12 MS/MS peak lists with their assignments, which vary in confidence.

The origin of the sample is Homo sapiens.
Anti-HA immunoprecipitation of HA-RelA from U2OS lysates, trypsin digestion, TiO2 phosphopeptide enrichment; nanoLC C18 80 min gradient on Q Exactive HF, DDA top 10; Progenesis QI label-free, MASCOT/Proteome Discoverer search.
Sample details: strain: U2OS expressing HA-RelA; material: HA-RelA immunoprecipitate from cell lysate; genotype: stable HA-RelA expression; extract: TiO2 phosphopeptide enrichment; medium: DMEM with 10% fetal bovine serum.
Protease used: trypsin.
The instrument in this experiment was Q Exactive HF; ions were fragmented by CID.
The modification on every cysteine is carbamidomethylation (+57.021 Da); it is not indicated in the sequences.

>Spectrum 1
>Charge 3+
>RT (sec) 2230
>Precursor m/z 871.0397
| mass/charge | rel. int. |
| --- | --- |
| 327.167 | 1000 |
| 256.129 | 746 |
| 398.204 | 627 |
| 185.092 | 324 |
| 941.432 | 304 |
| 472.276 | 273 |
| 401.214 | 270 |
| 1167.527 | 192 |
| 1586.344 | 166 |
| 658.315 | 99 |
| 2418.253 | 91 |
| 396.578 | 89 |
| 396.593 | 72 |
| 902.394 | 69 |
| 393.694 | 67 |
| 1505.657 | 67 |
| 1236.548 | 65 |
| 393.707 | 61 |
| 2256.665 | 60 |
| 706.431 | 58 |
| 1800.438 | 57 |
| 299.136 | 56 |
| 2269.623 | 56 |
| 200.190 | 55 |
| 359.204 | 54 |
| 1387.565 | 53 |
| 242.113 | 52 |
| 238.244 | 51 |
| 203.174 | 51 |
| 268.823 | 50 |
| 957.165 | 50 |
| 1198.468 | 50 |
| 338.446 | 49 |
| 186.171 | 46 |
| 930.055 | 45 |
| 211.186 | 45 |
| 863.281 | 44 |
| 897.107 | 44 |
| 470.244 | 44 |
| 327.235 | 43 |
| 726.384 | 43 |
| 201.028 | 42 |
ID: (+42.01)-AAAAAAGPSPGSGPGDS(+79.97)PEGPEGEAPER
Conf.: very likely
Alternatives: none
Modifications: acetylation on the N-terminus and phosphorylation on S17
Elemental formula: C104H160N31O46P
Mass error: +3.9 ppm
Taxon: Homo sapiens
Precursor neutral mass: 2610.097 Da
Identified fragments: 327.167 b4; 256.129 b3; 398.204 b5; 185.092 b2; 941.432 y9; 401.214 y3; 1167.527 y11; 658.315 y6; 902.394 y19-H3PO4 2+; 1505.657 y15-H3PO4; 1236.548 y12-H3PO4; 299.136 internal PGSG; 242.113 internal GPS

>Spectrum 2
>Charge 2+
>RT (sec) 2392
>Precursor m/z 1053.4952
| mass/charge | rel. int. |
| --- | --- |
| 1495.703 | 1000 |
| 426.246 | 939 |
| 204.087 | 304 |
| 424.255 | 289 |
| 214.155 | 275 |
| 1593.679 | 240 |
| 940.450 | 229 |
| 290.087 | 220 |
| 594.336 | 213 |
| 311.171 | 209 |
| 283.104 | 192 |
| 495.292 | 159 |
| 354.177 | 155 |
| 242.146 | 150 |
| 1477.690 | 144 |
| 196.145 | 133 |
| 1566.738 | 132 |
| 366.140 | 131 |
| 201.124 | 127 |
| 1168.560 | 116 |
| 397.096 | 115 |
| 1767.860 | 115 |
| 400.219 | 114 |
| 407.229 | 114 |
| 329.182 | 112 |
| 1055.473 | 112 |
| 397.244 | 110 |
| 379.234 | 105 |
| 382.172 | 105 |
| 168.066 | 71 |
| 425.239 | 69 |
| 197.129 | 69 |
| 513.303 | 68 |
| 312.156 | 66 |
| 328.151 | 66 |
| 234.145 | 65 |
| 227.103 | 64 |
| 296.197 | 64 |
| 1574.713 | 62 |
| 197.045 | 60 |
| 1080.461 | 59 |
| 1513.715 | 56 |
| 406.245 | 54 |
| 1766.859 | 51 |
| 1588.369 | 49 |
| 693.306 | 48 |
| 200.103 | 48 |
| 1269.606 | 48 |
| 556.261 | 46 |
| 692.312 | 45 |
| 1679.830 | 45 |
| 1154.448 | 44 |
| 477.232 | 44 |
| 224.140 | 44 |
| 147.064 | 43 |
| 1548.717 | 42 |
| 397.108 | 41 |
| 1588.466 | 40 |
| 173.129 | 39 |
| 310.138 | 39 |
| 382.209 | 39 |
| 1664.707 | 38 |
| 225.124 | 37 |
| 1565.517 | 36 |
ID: QISLAPETLDSSGDVS(+79.97)PGPR
Conf.: near certain
Alternatives: none
Modifications: phosphorylation on S16
Elemental formula: C85H141N24O36P
Mass error: +3.8 ppm
Taxon: Homo sapiens
Precursor neutral mass: 2104.976 Da
Identified fragments: 426.246 y4; 424.255 b4-H2O; 214.155 a2; 1593.679 y15; 940.450 y10-H3PO4; 594.336 y6-H3PO4; 311.171 b3-H2O; 495.292 b5-H2O; 242.146 b2; 1566.738 y16-H3PO4; 201.124 internal IS; 1168.560 y12-H3PO4; 329.182 b3; 1055.473 y11-H3PO4; 425.239 b4-NH3; 513.303 b5; 312.156 b3-NH3; 328.151 internal PET; 227.103 internal PE; 1766.859 y18-H3PO4; 1269.606 y13-H3PO4; 556.261 internal PETLD; 692.312 y6; 224.140 b2-H2O; 173.129 internal IS-CO; 310.138 internal PET-H2O; 1664.707 y16; 225.124 b2-NH3

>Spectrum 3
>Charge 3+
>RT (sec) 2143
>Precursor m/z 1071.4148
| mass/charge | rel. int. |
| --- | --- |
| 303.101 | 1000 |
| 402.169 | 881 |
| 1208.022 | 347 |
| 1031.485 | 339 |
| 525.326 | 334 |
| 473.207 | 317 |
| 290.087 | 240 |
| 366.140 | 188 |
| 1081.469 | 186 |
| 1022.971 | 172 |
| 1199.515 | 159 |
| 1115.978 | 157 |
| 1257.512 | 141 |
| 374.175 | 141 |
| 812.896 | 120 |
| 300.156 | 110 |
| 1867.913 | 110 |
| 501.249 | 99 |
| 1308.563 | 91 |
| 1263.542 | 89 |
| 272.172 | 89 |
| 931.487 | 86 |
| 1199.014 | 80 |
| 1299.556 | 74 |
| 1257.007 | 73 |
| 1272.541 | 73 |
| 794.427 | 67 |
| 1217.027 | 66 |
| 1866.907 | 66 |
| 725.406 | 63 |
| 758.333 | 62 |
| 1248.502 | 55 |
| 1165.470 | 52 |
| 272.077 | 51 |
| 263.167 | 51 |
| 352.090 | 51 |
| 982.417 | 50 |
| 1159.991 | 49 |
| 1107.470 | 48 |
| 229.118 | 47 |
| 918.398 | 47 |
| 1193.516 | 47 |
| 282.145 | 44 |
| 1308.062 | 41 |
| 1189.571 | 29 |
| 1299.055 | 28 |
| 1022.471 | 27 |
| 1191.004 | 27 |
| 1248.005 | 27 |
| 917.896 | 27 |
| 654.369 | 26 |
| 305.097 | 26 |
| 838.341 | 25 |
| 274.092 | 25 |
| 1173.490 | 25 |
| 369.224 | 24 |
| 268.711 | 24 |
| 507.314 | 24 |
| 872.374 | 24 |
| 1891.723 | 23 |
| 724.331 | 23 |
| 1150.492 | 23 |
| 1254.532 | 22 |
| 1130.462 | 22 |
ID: (+42.01)-MEVAEPSS(+79.97)PTEEEEEEEEHS(+79.97)AEPRPR
Conf.: likely
Alternatives: (+42.01)-MEVAEPS(+79.97)SPTEEEEEEEEHS(+79.97)AEPRPR - long shot
Positional isomers that this scan does not fully resolve.
Taxon: Homo sapiens
Precursor neutral mass: 3211.223 Da
Identified fragments for the first candidate: 303.101 b2; 402.169 b3; 525.326 y4; 473.207 b4; 1081.469 y18-H3PO4 2+; 1257.512 y21-H3PO4 2+ isotope; 374.175 a3; 300.156 internal EVA; 272.172 y2; 931.487 y8-H3PO4; 1257.007 y21-H3PO4 2+; 794.427 y7-H3PO4; 725.406 y6; 263.167 y4 2+; 352.090 internal PSS(+79.97); 982.417 y16-H3PO4 2+; 229.118 internal EV; 918.398 y15-H3PO4 2+ isotope; 282.145 internal EVA-H2O; 1189.571 y10-H3PO4; 917.896 y15-H3PO4 2+; 654.369 y5; 507.314 y4-H2O; 724.331 y12-H3PO4 2+; 1130.462 y18 2+

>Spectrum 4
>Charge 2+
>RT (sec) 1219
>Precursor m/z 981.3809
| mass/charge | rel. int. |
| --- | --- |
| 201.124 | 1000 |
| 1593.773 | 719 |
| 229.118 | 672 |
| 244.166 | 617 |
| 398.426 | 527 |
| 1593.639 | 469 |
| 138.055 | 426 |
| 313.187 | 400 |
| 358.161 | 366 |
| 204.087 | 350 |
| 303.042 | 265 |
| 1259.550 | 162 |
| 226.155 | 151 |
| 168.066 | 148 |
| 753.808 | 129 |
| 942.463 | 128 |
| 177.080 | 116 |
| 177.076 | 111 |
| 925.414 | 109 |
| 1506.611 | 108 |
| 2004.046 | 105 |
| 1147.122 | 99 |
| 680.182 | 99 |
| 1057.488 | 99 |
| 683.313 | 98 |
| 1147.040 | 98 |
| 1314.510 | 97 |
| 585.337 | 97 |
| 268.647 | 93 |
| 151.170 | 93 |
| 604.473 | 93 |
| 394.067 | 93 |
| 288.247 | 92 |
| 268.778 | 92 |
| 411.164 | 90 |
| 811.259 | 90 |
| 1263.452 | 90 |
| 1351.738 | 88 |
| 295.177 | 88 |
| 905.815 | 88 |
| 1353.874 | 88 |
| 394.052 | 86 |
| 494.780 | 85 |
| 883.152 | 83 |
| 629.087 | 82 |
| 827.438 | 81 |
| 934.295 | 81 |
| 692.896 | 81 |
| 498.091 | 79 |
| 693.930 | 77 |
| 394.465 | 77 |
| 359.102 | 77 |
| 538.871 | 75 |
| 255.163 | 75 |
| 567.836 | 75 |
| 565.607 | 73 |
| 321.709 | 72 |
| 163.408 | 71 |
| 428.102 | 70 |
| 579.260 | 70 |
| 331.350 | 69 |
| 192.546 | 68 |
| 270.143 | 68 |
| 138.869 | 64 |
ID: DLESCSDDDNQGSKS(+79.97)PK
Conf.: near certain
Alternatives: none
Modifications: phosphorylation on S15
Elemental formula: C72H117N22O38PS
Mass error: +5.9 ppm
Taxon: Homo sapiens
Precursor neutral mass: 1960.747 Da
Identified fragments: 201.124 a2; 229.118 b2; 244.166 y2; 313.187 y3-H3PO4; 358.161 b3; 1259.550 y12-H3PO4; 226.155 y2-H2O; 753.808 y14-H3PO4 2+; 942.463 y9-H3PO4; 925.414 y8; 1506.611 y14-H3PO4; 1057.488 y10-H3PO4; 683.313 y6; 585.337 y6-H3PO4; 411.164 y3; 827.438 y8-H3PO4

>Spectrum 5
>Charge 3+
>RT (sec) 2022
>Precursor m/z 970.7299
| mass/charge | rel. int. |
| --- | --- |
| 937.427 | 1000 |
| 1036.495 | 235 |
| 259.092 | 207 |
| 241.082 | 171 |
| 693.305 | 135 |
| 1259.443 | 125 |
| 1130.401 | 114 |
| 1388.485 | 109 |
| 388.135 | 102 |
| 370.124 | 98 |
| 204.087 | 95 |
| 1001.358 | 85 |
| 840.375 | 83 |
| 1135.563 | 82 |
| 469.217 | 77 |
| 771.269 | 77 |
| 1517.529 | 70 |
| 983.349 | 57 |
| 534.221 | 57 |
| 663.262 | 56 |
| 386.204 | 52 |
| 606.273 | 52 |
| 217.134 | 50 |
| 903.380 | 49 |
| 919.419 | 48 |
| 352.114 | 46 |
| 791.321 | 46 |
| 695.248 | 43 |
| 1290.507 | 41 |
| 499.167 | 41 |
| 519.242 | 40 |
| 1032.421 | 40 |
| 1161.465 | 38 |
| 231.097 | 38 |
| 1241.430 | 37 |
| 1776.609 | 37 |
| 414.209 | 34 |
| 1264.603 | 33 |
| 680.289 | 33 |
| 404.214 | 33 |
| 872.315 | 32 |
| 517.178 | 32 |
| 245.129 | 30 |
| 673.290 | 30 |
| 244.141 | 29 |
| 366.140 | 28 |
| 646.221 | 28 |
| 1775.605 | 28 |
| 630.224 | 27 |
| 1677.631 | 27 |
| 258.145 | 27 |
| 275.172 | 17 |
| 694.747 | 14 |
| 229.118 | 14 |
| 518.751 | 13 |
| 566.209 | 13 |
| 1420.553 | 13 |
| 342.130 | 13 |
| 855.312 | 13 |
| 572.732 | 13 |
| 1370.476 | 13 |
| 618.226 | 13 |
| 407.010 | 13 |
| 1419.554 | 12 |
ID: RSS(+79.97)TSGDTEEEEEEEVVPFSSDEQK
Conf.: likely
Alternatives: RS(+79.97)STSGDTEEEEEEEVVPFSSDEQK - long shot
Positional isomers that this scan does not fully resolve.
Taxon: Homo sapiens
Precursor neutral mass: 2909.168 Da
Identified fragments for the first candidate: 937.427 y8; 1036.495 y9; 259.092 internal EE; 241.082 internal EE-H2O; 693.305 y6; 1259.443 b11; 1130.401 b10; 1388.485 b12; 388.135 internal EEE; 370.124 internal EEE-H2O; 1001.358 b9; 840.375 y7; 1135.563 y10; 469.217 y8 2+; 771.269 b7; 1517.529 b13; 983.349 b9-H2O; 534.221 internal PFSSD; 663.262 internal PFSSDE; 386.204 y3-H2O; 606.273 y5; 217.134 internal PF-CO; 903.380 b9-H3PO4; 919.419 y8-H2O; 1290.507 b12-H3PO4; 519.242 y4; 1032.421 b10-H3PO4; 1161.465 b11-H3PO4; 231.097 internal TE; 1241.430 b11-H2O; 1776.609 b15 isotope; 414.209 b4-H3PO4; 1264.603 y11; 404.214 y3; 872.315 b8; 517.178 internal EEEE; 245.129 internal PF; 673.290 b7-H3PO4; 244.141 b2; 1775.605 b15; 630.224 b11 2+; 1677.631 b15-H3PO4; 258.145 y2-NH3; 275.172 y2; 694.747 b12 2+; 229.118 internal EV; 518.751 y9 2+; 1420.553 b13-H3PO4 isotope; 1370.476 b12-H2O; 1419.554 b13-H3PO4

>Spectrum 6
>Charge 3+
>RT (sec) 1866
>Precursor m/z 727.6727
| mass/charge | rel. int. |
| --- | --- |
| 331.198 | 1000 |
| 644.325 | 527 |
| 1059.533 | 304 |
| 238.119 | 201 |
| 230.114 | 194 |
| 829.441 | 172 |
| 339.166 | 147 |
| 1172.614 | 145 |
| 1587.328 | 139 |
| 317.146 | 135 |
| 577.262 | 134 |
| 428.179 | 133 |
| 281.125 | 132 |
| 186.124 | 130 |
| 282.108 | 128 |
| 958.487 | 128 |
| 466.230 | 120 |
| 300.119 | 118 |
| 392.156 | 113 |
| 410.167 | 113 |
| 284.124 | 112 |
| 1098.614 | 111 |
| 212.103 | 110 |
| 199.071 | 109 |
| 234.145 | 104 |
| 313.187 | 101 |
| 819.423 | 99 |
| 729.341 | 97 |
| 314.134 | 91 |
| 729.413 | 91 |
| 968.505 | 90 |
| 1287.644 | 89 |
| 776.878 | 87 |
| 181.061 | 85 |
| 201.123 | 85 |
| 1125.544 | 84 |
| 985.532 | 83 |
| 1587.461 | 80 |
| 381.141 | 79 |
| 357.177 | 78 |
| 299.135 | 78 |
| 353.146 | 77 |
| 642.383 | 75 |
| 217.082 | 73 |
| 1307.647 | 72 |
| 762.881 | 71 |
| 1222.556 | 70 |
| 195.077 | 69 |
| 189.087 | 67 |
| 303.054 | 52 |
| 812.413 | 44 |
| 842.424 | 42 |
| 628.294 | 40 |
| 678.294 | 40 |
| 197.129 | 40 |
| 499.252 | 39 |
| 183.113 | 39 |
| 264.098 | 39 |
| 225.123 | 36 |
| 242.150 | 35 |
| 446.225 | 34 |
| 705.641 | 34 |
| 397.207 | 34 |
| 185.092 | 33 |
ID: ESTQLS(+79.97)PADLTEGKPTDPSK
Conf.: near certain
Alternatives: none
Modifications: phosphorylation on S6
Elemental formula: C88H146N23O39P
Mass error: +3.5 ppm
Taxon: Homo sapiens
Precursor neutral mass: 2179.996 Da
Identified fragments: 331.198 y3; 644.325 y6; 1059.533 y10; 230.114 internal TQ; 829.441 y8; 1172.614 y11; 317.146 internal STQ; 428.179 b4-H2O; 186.124 internal GK; 958.487 y9; 300.119 b3-H2O; 284.124 internal PAD; 212.103 internal TQ-H2O; 199.071 b2-H2O; 234.145 y2; 313.187 y3-H2O; 819.423 y16-H3PO4 2+; 314.134 internal PTD; 1287.644 y12; 1125.544 b11-H3PO4; 299.135 internal STQ-H2O; 217.082 b2; 762.881 y15-H3PO4 2+; 189.087 a2; 812.413 y8-NH3; 628.294 b6-H3PO4; 242.150 internal QL; 446.225 y4; 397.207 internal PADL; 185.092 internal PS

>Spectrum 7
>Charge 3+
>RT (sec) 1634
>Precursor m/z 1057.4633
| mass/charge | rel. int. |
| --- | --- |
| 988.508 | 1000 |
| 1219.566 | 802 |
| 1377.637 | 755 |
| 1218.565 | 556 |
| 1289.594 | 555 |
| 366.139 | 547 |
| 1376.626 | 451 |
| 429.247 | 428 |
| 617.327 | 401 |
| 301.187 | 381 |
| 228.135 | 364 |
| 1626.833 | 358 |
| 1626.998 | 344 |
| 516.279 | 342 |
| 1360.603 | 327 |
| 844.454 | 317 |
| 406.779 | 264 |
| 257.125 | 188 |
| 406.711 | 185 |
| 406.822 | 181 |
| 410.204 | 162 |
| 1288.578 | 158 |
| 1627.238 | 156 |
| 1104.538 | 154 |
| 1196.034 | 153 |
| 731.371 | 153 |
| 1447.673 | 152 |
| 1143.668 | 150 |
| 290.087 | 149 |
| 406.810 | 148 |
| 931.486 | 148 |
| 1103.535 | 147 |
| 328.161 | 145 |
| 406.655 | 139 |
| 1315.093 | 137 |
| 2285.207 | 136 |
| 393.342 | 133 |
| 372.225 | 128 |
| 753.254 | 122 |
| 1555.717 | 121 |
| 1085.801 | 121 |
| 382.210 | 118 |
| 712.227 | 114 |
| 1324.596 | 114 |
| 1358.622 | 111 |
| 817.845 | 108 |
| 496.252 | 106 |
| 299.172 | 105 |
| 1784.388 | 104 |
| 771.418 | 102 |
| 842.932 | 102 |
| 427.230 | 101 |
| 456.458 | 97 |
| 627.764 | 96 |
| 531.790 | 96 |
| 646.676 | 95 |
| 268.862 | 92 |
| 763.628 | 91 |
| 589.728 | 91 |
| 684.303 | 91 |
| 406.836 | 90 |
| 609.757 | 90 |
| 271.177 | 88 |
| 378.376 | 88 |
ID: AVGAQAS(+79.97)VGSRSEGEGEAASADDGSLNTSGAGPK
Conf.: likely
Alternatives: AVGAQASVGS(+79.97)RSEGEGEAASADDGSLNTSGAGPK - long shot; AVGAQASVGSRS(+79.97)EGEGEAASADDGSLNTSGAGPK - long shot
Positional isomers that this scan does not fully resolve.
Taxon: Homo sapiens
Precursor neutral mass: 3169.368 Da
Identified fragments for the first candidate: 988.508 y11; 1219.566 y13 isotope; 1377.637 y15 isotope; 1218.565 y13; 1289.594 y14; 1376.626 y15; 429.247 y5; 617.327 y7; 301.187 y3; 228.135 b3; 516.279 y6; 844.454 y9; 257.125 internal GAQ; 410.204 b5-NH3; 1104.538 y12 isotope; 731.371 y8; 1447.673 y16; 931.486 y10; 1103.535 y12; 328.161 internal GAQA; 372.225 y4; 1358.622 y15-H2O; 817.845 b17-H2O 2+; 299.172 b4; 427.230 b5; 271.177 a4

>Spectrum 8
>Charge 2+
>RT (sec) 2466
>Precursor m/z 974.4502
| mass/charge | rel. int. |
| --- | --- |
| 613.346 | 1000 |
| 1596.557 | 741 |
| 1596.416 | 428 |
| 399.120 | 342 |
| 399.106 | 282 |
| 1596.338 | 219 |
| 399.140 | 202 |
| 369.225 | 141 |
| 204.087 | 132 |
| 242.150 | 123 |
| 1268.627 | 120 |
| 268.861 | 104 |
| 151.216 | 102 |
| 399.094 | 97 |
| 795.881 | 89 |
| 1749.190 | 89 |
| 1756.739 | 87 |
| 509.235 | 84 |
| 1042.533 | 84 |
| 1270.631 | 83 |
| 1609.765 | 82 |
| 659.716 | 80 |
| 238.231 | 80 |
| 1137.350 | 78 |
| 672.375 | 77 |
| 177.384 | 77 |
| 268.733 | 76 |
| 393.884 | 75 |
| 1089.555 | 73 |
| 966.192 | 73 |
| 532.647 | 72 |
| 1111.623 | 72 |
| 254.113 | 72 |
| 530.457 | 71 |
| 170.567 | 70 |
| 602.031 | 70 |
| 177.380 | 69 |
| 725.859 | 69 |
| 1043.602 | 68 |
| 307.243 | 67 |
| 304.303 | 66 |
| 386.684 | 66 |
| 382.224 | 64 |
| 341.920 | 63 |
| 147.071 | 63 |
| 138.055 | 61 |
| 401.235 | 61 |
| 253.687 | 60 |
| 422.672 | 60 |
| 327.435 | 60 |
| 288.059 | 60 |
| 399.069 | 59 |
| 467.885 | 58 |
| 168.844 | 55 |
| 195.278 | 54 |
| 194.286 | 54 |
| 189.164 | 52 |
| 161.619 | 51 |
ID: LQPSSS(+79.97)PENSLDPFPPR
Conf.: toss-up
Alternatives: LQPSS(+79.97)SPENSLDPFPPR - long shot; LQPS(+79.97)SSPENSLDPFPPR - long shot
Positional isomers that this scan does not fully resolve.
Taxon: Homo sapiens
Precursor neutral mass: 1946.886 Da
Identified fragments for the first candidate: 613.346 y5; 369.225 y3; 242.150 b2; 1268.627 y11; 1756.739 b16-NH3; 1042.533 y9

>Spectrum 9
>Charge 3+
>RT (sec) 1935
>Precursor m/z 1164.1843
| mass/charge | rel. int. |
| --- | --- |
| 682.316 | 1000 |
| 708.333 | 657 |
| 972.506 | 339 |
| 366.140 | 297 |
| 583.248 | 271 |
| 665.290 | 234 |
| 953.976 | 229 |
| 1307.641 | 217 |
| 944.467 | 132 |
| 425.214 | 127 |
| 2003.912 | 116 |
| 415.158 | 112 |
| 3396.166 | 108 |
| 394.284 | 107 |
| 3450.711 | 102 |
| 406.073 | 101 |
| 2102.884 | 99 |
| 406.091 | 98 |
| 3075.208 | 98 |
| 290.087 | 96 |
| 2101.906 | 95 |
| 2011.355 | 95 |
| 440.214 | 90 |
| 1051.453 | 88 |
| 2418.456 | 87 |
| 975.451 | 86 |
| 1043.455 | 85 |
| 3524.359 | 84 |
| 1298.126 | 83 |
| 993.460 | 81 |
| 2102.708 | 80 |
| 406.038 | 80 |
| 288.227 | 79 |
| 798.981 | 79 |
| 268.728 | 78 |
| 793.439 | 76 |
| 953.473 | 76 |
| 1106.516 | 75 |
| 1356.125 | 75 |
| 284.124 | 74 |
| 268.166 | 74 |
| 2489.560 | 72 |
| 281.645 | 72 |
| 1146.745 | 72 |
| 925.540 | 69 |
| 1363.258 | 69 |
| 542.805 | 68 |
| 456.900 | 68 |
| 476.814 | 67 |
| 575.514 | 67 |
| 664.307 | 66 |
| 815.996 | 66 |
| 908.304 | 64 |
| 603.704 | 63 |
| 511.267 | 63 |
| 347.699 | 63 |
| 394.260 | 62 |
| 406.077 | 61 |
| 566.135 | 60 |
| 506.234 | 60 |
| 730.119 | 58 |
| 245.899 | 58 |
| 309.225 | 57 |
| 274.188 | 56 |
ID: GGQGDPAVPAQQPADPSTPERQS(+79.97)S(+79.97)PSGSEQLVR
Conf.: long shot
Alternatives: GGQGDPAVPAQQPADPST(+79.97)PERQSS(+79.97)PSGSEQLVR - long shot; GGQGDPAVPAQQPADPS(+79.97)TPERQSS(+79.97)PSGSEQLVR - long shot
Positional isomers that this scan does not fully resolve.
Precursor neutral mass: 3489.531 Da
Identified fragments for the first candidate: 682.316 b8; 972.506 y9; 583.248 b7; 665.290 b8-NH3; 425.214 internal PAQQ; 2003.912 y18-H3PO4; 415.158 b5; 2101.906 y18; 1051.453 y18 2+; 1106.516 b12; 1356.125 y25-H3PO4 2+; 284.124 internal DPA; 268.166 internal PAV; 664.307 b8-H2O; 274.188 y2

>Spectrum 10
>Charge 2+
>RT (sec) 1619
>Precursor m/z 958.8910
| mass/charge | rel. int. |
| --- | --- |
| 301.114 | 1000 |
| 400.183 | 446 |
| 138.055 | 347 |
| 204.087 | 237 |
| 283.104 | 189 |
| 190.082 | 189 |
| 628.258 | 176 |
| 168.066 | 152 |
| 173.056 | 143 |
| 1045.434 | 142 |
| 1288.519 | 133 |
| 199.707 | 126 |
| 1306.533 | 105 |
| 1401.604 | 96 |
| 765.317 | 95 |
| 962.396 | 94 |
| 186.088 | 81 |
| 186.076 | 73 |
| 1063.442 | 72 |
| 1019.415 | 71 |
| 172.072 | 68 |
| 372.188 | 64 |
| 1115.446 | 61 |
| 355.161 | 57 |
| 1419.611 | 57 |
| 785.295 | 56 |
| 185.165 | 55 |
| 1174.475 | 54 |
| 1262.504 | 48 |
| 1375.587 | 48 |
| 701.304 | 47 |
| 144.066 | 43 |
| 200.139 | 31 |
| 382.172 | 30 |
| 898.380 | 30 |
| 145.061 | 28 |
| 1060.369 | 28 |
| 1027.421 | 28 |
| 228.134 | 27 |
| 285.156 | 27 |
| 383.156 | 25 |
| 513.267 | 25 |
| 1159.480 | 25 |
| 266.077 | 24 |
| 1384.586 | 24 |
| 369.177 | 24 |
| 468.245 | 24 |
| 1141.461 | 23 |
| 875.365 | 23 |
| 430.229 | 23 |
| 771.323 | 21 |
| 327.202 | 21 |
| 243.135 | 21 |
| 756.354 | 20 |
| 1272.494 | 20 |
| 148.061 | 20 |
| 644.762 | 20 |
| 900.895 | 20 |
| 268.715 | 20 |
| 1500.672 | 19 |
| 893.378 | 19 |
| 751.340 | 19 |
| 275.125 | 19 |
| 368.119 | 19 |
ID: DGQVINETS(+79.97)QHHDDLE
Conf.: near certain
Alternatives: none
Modifications: phosphorylation on S9
Elemental formula: C74H114N23O35P
Mass error: +4.6 ppm
Taxon: Homo sapiens
Precursor neutral mass: 1915.767 Da
Identified fragments: 301.114 b3; 400.183 b4; 283.104 b3-H2O; 628.258 y5; 173.056 b2; 1306.533 y11-H3PO4; 765.317 y6; 962.396 y8-H3PO4; 186.088 internal GQ; 1063.442 y9-H3PO4; 372.188 a4; 1419.611 y12-H3PO4; 200.139 internal QV-CO; 382.172 b4-H2O; 145.061 a2; 1060.369 y8; 228.134 internal QV; 285.156 internal GQV; 383.156 b4-NH3; 513.267 b5; 875.365 y7-H2O; 327.202 internal VIN; 243.135 y2-H2O; 756.354 b7; 1272.494 b11-NH3; 148.061 y1; 893.378 y7; 275.125 internal HH; 368.119 internal HDD

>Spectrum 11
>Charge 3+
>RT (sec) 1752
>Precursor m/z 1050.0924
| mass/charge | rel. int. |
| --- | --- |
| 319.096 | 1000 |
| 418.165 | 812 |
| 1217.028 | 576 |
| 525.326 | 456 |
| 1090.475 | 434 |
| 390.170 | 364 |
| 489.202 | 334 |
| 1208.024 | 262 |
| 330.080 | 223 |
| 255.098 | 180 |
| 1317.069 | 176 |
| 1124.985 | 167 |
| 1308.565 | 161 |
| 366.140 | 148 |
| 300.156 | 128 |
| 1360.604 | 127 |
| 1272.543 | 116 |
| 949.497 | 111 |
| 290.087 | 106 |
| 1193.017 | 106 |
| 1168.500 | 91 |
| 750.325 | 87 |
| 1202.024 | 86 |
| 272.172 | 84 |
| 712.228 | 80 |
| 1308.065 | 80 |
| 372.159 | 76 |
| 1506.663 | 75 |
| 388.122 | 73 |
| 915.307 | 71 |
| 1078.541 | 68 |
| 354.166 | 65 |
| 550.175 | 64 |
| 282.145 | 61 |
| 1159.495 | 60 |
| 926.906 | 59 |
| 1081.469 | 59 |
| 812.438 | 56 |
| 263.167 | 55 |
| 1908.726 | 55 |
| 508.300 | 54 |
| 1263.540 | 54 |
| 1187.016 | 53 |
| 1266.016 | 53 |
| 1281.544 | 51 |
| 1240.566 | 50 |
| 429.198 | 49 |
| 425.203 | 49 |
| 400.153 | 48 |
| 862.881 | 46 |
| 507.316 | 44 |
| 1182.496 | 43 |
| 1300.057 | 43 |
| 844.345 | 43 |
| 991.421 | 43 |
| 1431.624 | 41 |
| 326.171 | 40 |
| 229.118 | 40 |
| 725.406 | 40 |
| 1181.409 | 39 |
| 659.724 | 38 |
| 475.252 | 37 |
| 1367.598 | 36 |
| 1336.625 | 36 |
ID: (+42.01)-M(+15.99)EVAEPSS(+79.97)PTEEEEEEEEHSAEPRPR
Conf.: very likely
Alternatives: none
Modifications: acetylation on the N-terminus, oxidation on M1 and phosphorylation on S8
Elemental formula: C124H191N34O58PS
Mass error: +1.7 ppm
Taxon: Homo sapiens
Precursor neutral mass: 3147.255 Da
Identified fragments: 319.096 b2; 418.165 b3; 1217.028 y21-H3PO4 2+; 525.326 y4; 1090.475 y18 2+; 390.170 a3; 489.202 b4; 255.098 b2-CH4SO; 1317.069 y23-H3PO4 2+; 1124.985 y19-H3PO4 2+; 300.156 internal EVA; 949.497 y8; 1168.500 y20-H3PO4 2+; 272.172 y2; 1078.541 y9; 354.166 b3-CH4SO; 282.145 internal EVA-H2O; 926.906 y15 2+; 1081.469 y18-H2O 2+; 812.438 y7; 263.167 y4 2+; 508.300 y4-NH3; 1266.016 y21 2+; 1281.544 y22-H3PO4 2+; 429.198 internal EVAE; 425.203 b4-CH4SO; 400.153 b3-H2O; 507.316 y4-H2O; 991.421 y16 2+; 229.118 internal EV; 725.406 y6; 475.252 y8 2+; 1336.625 y11

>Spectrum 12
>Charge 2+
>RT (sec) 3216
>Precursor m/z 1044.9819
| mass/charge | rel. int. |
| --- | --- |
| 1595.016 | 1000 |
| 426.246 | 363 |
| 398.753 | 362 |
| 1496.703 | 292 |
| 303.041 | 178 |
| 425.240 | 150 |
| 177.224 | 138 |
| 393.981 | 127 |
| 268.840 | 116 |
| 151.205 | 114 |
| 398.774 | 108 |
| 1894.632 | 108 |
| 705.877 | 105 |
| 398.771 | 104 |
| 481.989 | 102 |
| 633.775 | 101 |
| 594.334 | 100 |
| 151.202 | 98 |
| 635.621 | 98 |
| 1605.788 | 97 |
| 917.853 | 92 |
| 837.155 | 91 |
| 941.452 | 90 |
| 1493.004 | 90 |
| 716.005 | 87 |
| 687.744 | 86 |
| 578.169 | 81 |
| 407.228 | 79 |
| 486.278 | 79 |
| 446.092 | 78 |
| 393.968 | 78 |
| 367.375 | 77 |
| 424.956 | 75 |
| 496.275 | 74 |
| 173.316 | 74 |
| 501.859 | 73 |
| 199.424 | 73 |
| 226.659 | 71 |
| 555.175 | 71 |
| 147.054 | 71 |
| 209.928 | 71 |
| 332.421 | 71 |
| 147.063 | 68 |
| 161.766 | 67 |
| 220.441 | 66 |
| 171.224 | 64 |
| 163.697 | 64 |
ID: (-17.03)-QISLAPETLDSSGDVS(+79.97)PGPR
Conf.: very likely
Alternatives: none
Modifications: cyclisation to pyroglutamate on the N-terminus and phosphorylation on S16
Elemental formula: C85H138N23O36P
Mass error: +3.8 ppm
Taxon: Homo sapiens
Precursor neutral mass: 2087.949 Da
Identified fragments: 426.246 y4; 1496.703 b15; 425.240 b4; 633.775 y12 2+; 594.334 y6-H3PO4; 407.228 b4-H2O; 496.275 b5